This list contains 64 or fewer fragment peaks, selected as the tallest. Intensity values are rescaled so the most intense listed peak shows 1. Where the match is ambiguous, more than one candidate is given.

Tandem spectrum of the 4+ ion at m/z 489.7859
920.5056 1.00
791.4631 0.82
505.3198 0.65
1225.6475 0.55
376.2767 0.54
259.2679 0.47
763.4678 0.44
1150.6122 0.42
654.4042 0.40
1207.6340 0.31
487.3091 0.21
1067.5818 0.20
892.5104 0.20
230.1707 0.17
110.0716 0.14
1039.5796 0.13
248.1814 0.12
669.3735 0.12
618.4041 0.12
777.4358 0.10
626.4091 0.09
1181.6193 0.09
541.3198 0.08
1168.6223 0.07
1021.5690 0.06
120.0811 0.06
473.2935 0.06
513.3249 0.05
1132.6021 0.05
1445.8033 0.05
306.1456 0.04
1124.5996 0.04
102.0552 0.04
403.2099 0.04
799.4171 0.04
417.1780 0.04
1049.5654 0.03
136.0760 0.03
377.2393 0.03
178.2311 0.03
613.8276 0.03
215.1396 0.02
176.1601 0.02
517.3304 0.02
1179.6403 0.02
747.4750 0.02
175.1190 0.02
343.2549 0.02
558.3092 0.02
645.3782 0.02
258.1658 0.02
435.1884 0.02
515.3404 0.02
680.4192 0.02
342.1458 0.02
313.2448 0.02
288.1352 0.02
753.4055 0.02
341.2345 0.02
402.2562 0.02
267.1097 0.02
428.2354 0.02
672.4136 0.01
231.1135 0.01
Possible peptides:
1. [TMT6plex]-Q[Ammonia-loss]SIIHEFTGLLEK[TMT6plex], probability 70%
Observed mass: 1955.114 Da
Fragment annotation:
m/z 376.2767: y1
m/z 505.3198: y2
m/z 618.4041: y3
m/z 428.2354: b2
m/z 541.3198: b3
m/z 654.4042: b4
m/z 791.4631: b5
m/z 920.5056: b6
m/z 1067.5818: b7
m/z 1168.6223: b8
m/z 1225.6475: b9
m/z 487.3091: y2-H2O
m/z 1049.5654: b7-H2O
m/z 1150.6122: b8-H2O
m/z 1207.6340: b9-H2O
m/z 513.3249: a3
m/z 626.4091: a4
m/z 763.4678: a5
m/z 892.5104: a6
m/z 1039.5796: a7
m/z 267.1097: int. HE
m/z 288.1352: int. FTG-H2O
m/z 306.1456: int. FTG
m/z 435.1884: int. EFTG
m/z 102.0552: immonium E
m/z 110.0716: immonium H
m/z 120.0811: immonium F
m/z 230.1707: tag ion

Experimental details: Source species: Bacillus subtilis PY79. The protease used was trypsin. Recorded on Orbitrap Fusion.